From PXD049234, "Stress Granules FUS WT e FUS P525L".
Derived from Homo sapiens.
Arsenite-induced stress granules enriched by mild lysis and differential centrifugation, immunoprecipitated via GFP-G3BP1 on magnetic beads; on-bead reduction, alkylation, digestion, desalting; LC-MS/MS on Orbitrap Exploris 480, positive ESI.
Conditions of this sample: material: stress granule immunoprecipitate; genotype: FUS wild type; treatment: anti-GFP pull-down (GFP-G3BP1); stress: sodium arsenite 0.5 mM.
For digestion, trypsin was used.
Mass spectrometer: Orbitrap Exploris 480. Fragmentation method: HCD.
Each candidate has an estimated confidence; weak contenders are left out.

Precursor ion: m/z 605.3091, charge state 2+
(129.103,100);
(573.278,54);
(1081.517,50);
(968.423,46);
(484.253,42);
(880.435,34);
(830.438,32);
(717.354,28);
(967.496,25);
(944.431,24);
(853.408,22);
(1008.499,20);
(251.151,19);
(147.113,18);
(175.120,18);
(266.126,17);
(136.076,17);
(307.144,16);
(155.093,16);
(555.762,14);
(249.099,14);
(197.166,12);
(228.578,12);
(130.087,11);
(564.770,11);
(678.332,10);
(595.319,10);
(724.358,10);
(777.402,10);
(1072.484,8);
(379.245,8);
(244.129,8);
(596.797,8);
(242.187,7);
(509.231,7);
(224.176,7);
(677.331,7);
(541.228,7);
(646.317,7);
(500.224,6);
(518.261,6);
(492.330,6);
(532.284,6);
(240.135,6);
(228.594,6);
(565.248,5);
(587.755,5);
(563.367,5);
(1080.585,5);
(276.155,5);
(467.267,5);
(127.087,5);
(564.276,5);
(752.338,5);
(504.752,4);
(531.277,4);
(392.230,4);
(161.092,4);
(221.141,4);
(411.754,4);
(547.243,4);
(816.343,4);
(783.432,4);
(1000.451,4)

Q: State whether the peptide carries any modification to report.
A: No, none to report.

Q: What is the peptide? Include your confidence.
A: KLDEEYKER [almost certain, 99%]

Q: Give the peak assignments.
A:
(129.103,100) ?;
(573.278,54) ?;
(1081.517,50) y8;
(968.423,46) y7;
(484.253,42) ?;
(880.435,34) ?;
(830.438,32) ?;
(717.354,28) ?;
(967.496,25) ?;
(944.431,24) ?;
(853.408,22) y6;
(1008.499,20) ?;
(251.151,19) ?;
(147.113,18) ?;
(175.120,18) y1;
(266.126,17) ?;
(136.076,17) immonium Y;
(307.144,16) ?;
(155.093,16) ?;
(555.762,14) ?;
(249.099,14) ?;
(197.166,12) ?;
(228.578,12) ?;
(130.087,11) ?;
(564.770,11) ?;
(678.332,10) ?;
(595.319,10) y4;
(724.358,10) y5;
(777.402,10) ?;
(1072.484,8) ?;
(379.245,8) ?;
(244.129,8) ?;
(596.797,8) prec-NH3^2;
(242.187,7) b2;
(509.231,7) ?;
(224.176,7) b2-H2O;
(677.331,7) ?;
(541.228,7) ?;
(646.317,7) ?;
(500.224,6) ?;
(518.261,6) b8^2;
(492.330,6) ?;
(532.284,6) ?;
(240.135,6) ?;
(228.594,6) ?;
(565.248,5) ?;
(587.755,5) ?;
(563.367,5) ?;
(1080.585,5) ?;
(276.155,5) ?;
(467.267,5) ?;
(127.087,5) ?;
(564.276,5) ?;
(752.338,5) ?;
(504.752,4) ?;
(531.277,4) ?;
(392.230,4) ?;
(161.092,4) ?;
(221.141,4) ?;
(411.754,4) ?;
(547.243,4) ?;
(816.343,4) ?;
(783.432,4) ?;
(1000.451,4) ?

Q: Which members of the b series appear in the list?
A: b2 and b8.